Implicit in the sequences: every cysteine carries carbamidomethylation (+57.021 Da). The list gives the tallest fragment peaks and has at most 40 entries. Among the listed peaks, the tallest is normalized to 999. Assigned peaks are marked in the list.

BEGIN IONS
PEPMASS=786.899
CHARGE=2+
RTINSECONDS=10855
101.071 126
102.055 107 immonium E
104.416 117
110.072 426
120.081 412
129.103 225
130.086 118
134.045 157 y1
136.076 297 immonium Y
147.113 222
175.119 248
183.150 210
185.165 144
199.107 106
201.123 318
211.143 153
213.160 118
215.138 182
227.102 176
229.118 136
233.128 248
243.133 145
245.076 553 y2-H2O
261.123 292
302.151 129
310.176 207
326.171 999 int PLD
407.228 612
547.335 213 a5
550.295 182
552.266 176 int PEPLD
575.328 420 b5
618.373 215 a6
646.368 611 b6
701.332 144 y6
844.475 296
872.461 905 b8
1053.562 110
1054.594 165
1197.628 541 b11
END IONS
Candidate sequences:
1. RAYAIAPEPLDLED, 90%
Modifications: none | Molecular formula: C70H109N17O24 | Calculated monoisotopic mass: 1571.7831 Da | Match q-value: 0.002 | Observed mass: 1571.783 Da | Cleavage: one end was not made by the enzyme

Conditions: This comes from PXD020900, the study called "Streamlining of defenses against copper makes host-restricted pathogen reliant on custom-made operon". In terms of species, the sample is from Bordetella bronchiseptica. The sample: material: cells; medium: Stainer-Scholte medium. Digest: trypsin. Mass spectrometer: Q Exactive.